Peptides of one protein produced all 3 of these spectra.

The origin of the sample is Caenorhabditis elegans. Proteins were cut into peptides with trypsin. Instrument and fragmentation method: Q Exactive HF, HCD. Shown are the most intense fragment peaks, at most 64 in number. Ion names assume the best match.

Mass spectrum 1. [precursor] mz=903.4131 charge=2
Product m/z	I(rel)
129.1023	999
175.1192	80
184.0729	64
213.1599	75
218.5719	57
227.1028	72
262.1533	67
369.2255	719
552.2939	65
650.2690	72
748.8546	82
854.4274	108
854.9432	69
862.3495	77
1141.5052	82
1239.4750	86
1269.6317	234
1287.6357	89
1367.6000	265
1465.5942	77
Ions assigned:
y1: 175.12
y3: 369.23
y5: 650.27
y7: 862.35
y10: 1239.48
y12: 1465.59
b2: 213.16
y5-98: 552.29
y10-98: 1141.51
y12-98: 1367.60
precursor-98^2: 854.43
int PE: 227.10
Leading candidate: VIKPEPLS(+79.97)PDNS(+79.97)PPR (0.99)

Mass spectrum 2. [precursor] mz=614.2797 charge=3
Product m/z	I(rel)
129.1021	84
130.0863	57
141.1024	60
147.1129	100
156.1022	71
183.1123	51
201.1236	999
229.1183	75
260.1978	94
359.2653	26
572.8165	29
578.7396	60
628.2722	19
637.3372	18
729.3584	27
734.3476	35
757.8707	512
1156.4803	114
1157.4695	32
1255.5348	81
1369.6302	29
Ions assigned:
y1: 147.11
y2: 260.20
y3: 359.27
y9^2: 572.82
y10^2: 637.34
b2: 229.12
y1-18: 129.10
y1-17: 130.09
y12-98^2: 729.36
y13-98^2: 757.87
b11-98: 1255.53
b11-98^2: 628.27
a2: 201.12
Leading candidate: DIGS(+79.97)DEEREEIEVLK (0.99)

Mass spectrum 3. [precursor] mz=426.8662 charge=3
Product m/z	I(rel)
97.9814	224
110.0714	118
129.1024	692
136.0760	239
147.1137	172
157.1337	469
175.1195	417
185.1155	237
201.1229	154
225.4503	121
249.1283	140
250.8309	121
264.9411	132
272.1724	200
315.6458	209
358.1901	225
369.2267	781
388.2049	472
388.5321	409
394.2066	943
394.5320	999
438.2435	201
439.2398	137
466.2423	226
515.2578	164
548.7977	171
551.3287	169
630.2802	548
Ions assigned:
y1: 175.12
y2: 272.17
y3: 369.23
y3^2: 185.12
b4: 515.26
b5: 630.28
b5^2: 315.65
y4-98: 438.24
y5-98: 551.33
b4-18^2: 249.13
precursor-98^3: 394.21
Leading candidate: RKDDDLS(+79.97)PPR (0.99)

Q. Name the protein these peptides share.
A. BUD13 homolog (bud-13, P30640).

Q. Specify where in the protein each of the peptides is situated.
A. DIGSDEEREEIEVLK (54-68), VIKPEPLSPDNSPPR (92-106), RKDDDLSPPR (219-228).

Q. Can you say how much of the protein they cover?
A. 9%, that is 40 of 458 residues.